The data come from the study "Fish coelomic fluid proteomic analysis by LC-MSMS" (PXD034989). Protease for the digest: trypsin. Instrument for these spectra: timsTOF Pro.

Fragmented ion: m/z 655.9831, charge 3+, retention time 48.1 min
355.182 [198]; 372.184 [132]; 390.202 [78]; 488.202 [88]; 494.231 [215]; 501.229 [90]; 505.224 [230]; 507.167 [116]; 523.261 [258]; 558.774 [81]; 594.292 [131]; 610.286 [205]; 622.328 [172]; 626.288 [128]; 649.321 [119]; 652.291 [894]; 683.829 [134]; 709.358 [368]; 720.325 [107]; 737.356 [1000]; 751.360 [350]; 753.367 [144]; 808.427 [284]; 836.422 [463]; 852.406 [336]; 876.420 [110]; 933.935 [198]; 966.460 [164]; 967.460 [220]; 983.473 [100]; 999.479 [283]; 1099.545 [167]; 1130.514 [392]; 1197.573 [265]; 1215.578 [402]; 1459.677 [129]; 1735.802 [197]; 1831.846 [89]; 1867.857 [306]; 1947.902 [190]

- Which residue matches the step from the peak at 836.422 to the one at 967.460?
  Difference 131.038, in line with methionine (M) (residue mass 131.040).

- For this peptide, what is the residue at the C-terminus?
  That is lysine (K).

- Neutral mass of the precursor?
  M = (m/z − 1.00728) × 3 = 1964.927 Da.

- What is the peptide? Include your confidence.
  VDKEQHVMFTVFDENK - very high

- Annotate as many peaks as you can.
  372.184 is y(3)-H2O, 488.202 is y(4)-NH3, 494.231 is internal-EQHV, 501.229 is internal-DKEQ, 505.224 is y(4), 523.261 is internal-KEQH, 652.291 is y(5), 683.829 is y(11)^2, 709.358 is a(6), 720.325 is b(6)-NH3, 737.356 is b(6), 751.360 is y(6), 808.427 is a(7), 836.422 is b(7), 852.406 is y(7), 876.420 is y(14)^2, 933.935 is y(15)^2, 967.460 is b(8), 983.473 is precursor^2, 999.479 is y(8), 1130.514 is y(9), 1197.573 is b(10)-H2O, 1215.578 is b(10)

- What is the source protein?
  ferroxidase (A0A8C1ZGU5, Cyprinus carpio), residues 528 to 543; number of other genes with the same peptide: 14.